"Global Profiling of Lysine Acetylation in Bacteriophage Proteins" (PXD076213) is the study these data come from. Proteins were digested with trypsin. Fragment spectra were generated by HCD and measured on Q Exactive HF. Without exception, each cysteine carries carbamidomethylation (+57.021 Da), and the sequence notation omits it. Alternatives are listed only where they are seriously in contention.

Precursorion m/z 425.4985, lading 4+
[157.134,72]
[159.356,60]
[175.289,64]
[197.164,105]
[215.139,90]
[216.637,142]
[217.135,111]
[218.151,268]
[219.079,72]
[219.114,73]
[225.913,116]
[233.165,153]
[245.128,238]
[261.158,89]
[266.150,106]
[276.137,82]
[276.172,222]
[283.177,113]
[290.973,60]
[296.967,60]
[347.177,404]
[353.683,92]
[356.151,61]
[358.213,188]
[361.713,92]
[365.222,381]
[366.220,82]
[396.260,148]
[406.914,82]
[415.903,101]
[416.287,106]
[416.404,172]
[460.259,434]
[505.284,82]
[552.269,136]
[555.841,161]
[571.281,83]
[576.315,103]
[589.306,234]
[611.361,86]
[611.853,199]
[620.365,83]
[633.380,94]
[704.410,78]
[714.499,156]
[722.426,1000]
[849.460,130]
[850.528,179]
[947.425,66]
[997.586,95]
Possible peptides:
  KM[+15.9949]ALELFKPFIFAK (very high, 99%)
Calculated monoisotopic mass: 1697.9579 Da | Explained intensity: 71% | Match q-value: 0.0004 | Observed mass: 1697.965 Da | Residues whose order the peaks leave open: K1-M2, P9-I11, A13-K14
Interpreted peaks: int. PF-CO (217.14) | y2 (218.15) | int. M[+15.9949]A (219.08) | int. FA (219.11) | int. LF-CO (233.17) | int. PF (245.13) | int. LF (261.16) | b2 (276.14) | int. FK (276.17) | b3-CH4SO (283.18) | b3 (347.18) | int. PFI (358.21) | y6(2+) (361.71) | y3 (365.22) | b4-CH4SO (396.26) | b4 (460.26) | int. PFIF (505.28) | y9(2+) (555.84) | b5-H2O (571.28) | b5 (589.31) | y10-H2O(2+) (611.36) | y10-NH3(2+) (611.85) | y10(2+) (620.37) | y6 (722.43) | b7 (849.46) | y7 (850.53) | y8 (997.59)